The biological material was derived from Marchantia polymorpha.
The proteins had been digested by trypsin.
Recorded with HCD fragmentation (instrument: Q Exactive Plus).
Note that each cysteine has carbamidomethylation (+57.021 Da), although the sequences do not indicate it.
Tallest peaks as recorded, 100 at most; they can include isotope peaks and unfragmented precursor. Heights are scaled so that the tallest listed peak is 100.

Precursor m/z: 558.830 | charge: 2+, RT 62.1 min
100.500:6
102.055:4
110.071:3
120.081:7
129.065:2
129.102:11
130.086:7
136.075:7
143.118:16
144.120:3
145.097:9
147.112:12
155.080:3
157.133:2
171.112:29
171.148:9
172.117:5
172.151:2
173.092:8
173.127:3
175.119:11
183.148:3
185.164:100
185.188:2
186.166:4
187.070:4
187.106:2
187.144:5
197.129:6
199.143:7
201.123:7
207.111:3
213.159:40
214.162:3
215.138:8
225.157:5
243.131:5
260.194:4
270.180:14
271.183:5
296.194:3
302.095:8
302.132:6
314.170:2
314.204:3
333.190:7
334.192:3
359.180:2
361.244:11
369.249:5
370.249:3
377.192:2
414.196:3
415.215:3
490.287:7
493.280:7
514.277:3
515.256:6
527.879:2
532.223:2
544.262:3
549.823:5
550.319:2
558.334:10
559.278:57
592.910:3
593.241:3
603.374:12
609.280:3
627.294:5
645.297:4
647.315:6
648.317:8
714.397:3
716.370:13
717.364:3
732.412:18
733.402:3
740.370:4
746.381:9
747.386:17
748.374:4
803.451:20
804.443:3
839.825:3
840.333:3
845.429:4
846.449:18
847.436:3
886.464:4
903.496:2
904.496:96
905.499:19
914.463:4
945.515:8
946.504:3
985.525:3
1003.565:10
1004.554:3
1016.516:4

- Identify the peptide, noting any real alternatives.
  IVTAEIETLK [confident, 99%]

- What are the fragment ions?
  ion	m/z
imm E	102.055
y1-H2O	129.102
y1-NH3	130.086
int TA-CO	145.097
y1	147.112
int TA-H2O	155.080
int TA	173.092
int VT-CO	173.127
a2	185.164
a2 isotope	186.166
int TL-CO	187.144
int TL-H2O	197.129
int VT	201.123
b2	213.159
b2 isotope	214.162
int TL	215.138
int EI	243.131
y2	260.194
b3-H2O	296.194
int TAE	302.132
int AEI	314.170
b3	314.204
y3	361.244
int TAEI	415.215
y4	490.287
y9-H2O²⁺	493.280
p-H2O²⁺	549.823
p-H2O²⁺ isotope	550.319
y5	603.374
y6-H2O	714.397
y6	732.412
y7	803.451
y8	904.496
y8 isotope	905.499
y9	1003.565

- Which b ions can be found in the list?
  b2 and b3.

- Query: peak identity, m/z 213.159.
  m/z 213.159: b2, the first 2 residues (IV), charge 1+.